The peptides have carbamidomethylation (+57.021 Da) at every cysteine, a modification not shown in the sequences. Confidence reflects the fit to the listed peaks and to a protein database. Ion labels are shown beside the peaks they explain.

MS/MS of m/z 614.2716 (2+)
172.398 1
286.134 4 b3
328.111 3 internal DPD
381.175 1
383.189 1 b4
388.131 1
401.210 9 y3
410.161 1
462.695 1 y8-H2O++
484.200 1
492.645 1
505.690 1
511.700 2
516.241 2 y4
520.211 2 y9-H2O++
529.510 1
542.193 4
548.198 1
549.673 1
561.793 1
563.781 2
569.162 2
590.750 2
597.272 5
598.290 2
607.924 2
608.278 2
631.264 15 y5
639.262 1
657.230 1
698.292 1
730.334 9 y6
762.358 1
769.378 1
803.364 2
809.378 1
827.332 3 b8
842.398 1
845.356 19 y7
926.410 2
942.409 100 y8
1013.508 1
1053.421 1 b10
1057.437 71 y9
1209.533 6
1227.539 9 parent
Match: GIDPDVDDPER
Match probability: 99%
Chemical formula: C50H78N14O22; Calculated mass: 1226.5415 Da; Share of listed intensity explained: 82%; Cleavages seen: 8 of 10; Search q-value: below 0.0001; Protein: Uncharacterized protein (PDIGIT_LOCUS15477, A0A9W4UX14); Location: 434-444; Organism: Periconia digitata; Neutral mass: 1226.529 Da; Order not shown by the fragments: G1-I2, P9-E10

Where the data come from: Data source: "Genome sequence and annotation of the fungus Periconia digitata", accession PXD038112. Organism: Periconia digitata. Experimental condition: strain: Y3 (CNCM I-4278); material: mycelium. Proteins were proteolysed with trypsin. Recorded on timsTOF Pro.